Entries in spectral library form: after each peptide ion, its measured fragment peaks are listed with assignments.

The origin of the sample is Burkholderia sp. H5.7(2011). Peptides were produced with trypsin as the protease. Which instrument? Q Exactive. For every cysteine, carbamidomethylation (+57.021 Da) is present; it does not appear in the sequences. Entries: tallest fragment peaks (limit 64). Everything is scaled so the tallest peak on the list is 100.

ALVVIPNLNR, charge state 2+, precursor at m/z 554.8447
84.045	2	?
84.081	12	?
86.097	67	Imm-L/I
88.040	2	?
101.071	2	?
102.056	2	?
104.053	5	?
110.072	4	?
120.081	15	?
127.087	2	?
129.102	16	?
130.086	3	?
136.075	8	?
141.102	5	?
143.082	2	?
143.118	5	?
147.113	6	?
157.133	28	a2+
169.097	7	?
169.133	12	?
171.149	8	internal VV-CO
172.115	4	?
175.119	11	y1+
185.128	46	b2+
185.164	11	internal LV-CO
191.085	2	?
197.128	7	?
199.144	14	internal VV
199.181	2	?
201.123	4	?
204.135	1	?
212.103	2	internal PN
213.160	6	internal LV
217.137	10	?
239.174	7	?
261.155	7	?
268.165	2	?
284.196	51	b3+
303.654	2	?
307.174	9	y5++
312.228	5	internal LVV
318.180	2	?
352.259	2	?
355.271	7	a4+
363.715	4	y6++
369.285	2	?
383.264	20	b4+
390.199	2	?
397.281	2	?
429.213	2	?
447.220	2	?
503.272	1	?
596.309	7	y5-NH3+
601.401	4	?
613.341	100	y5+
622.340	1	?
707.365	4	?
709.393	2	y6-NH3+
726.425	37	y6+
764.455	1	?
825.493	44	y7+
852.410	4	?
896.413	2	?
924.562	20	y8+
Confidence: near certain